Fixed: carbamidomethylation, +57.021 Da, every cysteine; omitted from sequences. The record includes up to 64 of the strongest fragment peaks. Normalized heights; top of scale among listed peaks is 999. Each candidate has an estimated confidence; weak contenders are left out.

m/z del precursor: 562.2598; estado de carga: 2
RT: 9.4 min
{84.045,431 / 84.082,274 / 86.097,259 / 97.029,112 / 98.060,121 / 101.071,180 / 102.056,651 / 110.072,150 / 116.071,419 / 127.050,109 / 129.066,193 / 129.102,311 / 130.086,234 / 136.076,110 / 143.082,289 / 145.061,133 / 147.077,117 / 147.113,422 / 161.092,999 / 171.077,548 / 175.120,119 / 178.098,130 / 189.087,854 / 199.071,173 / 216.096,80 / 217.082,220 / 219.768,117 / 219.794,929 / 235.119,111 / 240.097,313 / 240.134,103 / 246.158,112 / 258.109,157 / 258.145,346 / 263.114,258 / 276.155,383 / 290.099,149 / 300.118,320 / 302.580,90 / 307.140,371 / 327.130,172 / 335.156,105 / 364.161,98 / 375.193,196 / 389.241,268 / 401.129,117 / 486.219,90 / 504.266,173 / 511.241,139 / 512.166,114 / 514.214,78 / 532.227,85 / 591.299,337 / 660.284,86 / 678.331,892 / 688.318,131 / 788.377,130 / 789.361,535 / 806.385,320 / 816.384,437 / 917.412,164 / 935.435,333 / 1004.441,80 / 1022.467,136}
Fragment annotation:
* 147.113 = y1 +K
* 276.155 = y2 +E
* 389.241 = y3 +I
* 504.266 = y4 +D
* 591.299 = y5 +S
* 678.331 = y6 +S
* 806.385 = y7 +Q
* 935.435 = y8 +E
* 1022.467 = y9 +S
* 189.087 = b2 +TS
* 129.102 = y1-H2O
* 130.086 = y1-NH3
* 258.145 = y2-H2O
* 788.377 = y7-H2O
* 789.361 = y7-NH3
* 171.077 = b2-H2O
* 300.118 = b3-H2O
* 161.092 = a2
* 199.071 = int(SE-H2O)
* 216.096 = int(QS)
* 217.082 = int(SE)
* 240.097 = int(EQ-H2O)
* 258.109 = int(EQ)
* 290.099 = int(SSD)
* 84.045 = imm. E-H2O
* 84.082 = imm. K-NH3
* 86.097 = imm. L/I
* 101.071 = imm. Q
* 102.056 = imm. E
Possible peptides:
* TSEQSSDIEK (very strong, 99%)
PTMs: none; Formula: C44H74N12O22; Intensity explained: 63%; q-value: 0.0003; From protein: Actin-1 (ACT1, Q8I4X0); Order not shown by the fragments: none

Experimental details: The sample is from Plasmodium falciparum 3D7. The digest was prepared with trypsin. Acquired on Q Exactive HF with HCD.